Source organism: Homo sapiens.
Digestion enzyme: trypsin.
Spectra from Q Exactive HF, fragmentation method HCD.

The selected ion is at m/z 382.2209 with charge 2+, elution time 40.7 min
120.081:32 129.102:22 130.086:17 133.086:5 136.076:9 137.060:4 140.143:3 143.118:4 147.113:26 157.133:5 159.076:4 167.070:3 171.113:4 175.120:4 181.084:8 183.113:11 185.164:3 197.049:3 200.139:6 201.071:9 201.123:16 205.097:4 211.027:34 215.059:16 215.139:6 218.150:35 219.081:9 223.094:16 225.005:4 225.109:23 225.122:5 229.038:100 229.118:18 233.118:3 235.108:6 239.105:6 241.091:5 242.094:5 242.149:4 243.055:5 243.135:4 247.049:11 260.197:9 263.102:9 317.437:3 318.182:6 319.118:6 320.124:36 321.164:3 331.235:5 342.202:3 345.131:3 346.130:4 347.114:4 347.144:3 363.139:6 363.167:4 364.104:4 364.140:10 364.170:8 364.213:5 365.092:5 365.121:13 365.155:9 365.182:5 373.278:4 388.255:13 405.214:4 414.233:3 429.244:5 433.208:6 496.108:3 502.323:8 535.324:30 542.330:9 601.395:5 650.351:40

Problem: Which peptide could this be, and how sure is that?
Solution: IDFGLAK 0.99

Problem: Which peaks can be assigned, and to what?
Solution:
F immonium 120.081
y1-18 129.102
y1-17 130.086
y1 147.113
y2-18 200.139
a2 201.123
y2 218.150
b2 229.118
int. GLA 242.149
int. FGL 318.182
int. DFG 320.124
y3 331.235
y4 388.255
a4 405.214
b4 433.208
y5 535.324
y6 650.351

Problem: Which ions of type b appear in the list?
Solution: b2 and b4.

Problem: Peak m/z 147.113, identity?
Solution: The peak at m/z 147.113 belongs to y1, i.e. the last residue (K), charge 1+.